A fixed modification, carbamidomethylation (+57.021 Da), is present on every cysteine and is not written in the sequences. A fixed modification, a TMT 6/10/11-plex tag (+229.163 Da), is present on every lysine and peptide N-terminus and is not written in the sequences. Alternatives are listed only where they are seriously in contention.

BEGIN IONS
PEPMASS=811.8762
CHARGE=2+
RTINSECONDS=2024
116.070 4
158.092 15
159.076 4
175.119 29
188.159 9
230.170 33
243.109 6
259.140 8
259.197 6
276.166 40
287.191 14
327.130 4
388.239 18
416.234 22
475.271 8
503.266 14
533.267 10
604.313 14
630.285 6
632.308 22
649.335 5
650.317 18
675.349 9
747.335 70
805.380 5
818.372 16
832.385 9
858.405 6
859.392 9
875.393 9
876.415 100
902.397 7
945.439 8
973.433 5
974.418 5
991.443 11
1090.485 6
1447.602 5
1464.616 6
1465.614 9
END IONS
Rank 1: GESEN[+0.9840]AGTNQETR
Posterior probability: 99%
Also possible: -
Elemental formula: C60[13C]4H104N19[15N]O29 | Precursor mass error: -0.3 ppm | Intensity explained: 84% | Neutral mass: 1621.738 Da | Stretches of unproven order: T8-N9, Q10-E11
Identified fragments: 175.119: y1; 276.166: y2; 533.267: y4; 805.380: y7; 876.415: y8; 991.443: y9; 287.191: b1; 416.234: b2; 503.266: b3; 632.308: b4; 747.335: b5; 818.372: b6; 875.393: b7; 1090.485: b9; 158.092: y1-NH3; 259.140: y2-NH3; 630.285: y5-NH3; 858.405: y8-H2O; 859.392: y8-NH3; 973.433: y9-H2O; 974.418: y9-NH3; 259.197: a1; 388.239: a2; 475.271: a3; 604.313: a4; 159.076: internal GT; 243.109: internal NQ; 230.170: intact tag

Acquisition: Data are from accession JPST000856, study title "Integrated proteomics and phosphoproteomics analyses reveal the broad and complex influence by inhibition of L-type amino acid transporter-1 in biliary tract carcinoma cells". The sample analysed here came from Homo sapiens. Experimental condition: strain: KKU-213; material: biliary tract cancer cells; extract: whole proteome. The protease used was trypsin. Instrument: Q Exactive.